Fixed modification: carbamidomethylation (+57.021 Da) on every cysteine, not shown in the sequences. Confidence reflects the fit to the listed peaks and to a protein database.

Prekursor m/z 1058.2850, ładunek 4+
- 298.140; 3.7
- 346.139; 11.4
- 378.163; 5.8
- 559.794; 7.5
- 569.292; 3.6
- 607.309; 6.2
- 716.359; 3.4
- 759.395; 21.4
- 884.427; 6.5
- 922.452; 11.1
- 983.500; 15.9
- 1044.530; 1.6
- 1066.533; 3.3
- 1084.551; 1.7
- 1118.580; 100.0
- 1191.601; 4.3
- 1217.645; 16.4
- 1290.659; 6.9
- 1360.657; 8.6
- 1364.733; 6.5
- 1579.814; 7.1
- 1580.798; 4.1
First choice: QLADEVDLVTFEFESVPAETVAFLSQFVPVYPSAESLR (0.90)
PTMs: none
Theoretical neutral mass: 4229.1096 Da
Cleavages seen: 10 of 37
Precursor neutral mass: 4229.111 Da
Peak identities:
- internal PAE, 298.140
- internal TFE, 378.163
- y10++, 559.794
- internal PAETVA, 569.292
- y7, 759.395
- b8, 884.427
- y8, 922.452
- b9, 983.500
- b10-H2O, 1066.533
- b10, 1084.551
- y10, 1118.580
- y11, 1217.645
- b12, 1360.657
- y12, 1364.733
- y14, 1579.814

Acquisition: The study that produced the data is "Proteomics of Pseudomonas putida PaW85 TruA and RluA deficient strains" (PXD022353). The sample was prepared from Pseudomonas putida KT2440. Recorded for this sample: strain: PaW85 (KT2440 isogenic); material: whole cells; genotype: wild type; medium: M9 glucose + casamino acids; time: mid-log phase. Proteins were cut into peptides with trypsin. The measurements were made on LTQ Orbitrap XL.